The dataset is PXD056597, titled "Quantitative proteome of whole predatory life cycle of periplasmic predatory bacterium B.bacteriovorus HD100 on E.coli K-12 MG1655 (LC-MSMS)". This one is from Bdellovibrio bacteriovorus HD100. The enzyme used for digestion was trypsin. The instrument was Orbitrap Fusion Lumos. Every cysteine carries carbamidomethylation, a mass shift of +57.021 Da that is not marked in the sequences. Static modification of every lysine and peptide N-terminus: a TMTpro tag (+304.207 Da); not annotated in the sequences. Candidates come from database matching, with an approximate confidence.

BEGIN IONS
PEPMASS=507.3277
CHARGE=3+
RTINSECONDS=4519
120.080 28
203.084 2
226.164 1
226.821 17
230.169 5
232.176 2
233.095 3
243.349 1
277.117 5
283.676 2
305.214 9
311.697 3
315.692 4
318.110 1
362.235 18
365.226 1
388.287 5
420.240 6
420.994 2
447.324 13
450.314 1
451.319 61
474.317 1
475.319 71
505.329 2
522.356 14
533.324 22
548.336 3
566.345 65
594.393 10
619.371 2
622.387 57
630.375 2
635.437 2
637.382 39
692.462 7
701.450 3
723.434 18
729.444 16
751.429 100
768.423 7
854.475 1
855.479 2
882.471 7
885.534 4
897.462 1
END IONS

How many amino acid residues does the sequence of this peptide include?
9 amino acid residues.

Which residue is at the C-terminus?
That is lysine (K).

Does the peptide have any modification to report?
No modifications to list.

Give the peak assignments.
451.32,y1 +K
226.16,y1^2+
522.36,y2 +A
635.44,y3 +L
692.46,y4 +G
420.24,b1 +D
533.32,b2 +I
630.38,b3 +P
729.44,b4 +V
885.53,b6 +VG
505.33,a2
701.45,a4
305.21,whole tag

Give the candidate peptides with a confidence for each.
1. DIPVVGLAK [0.99]
Likely also present: GLFEMADK, charge 3, m/z 506.95; its peaks: b2 475.32, y2 566.35, b3 622.39, y3 637.38, b4 751.43, y4 768.42, b5 882.47, y5 897.46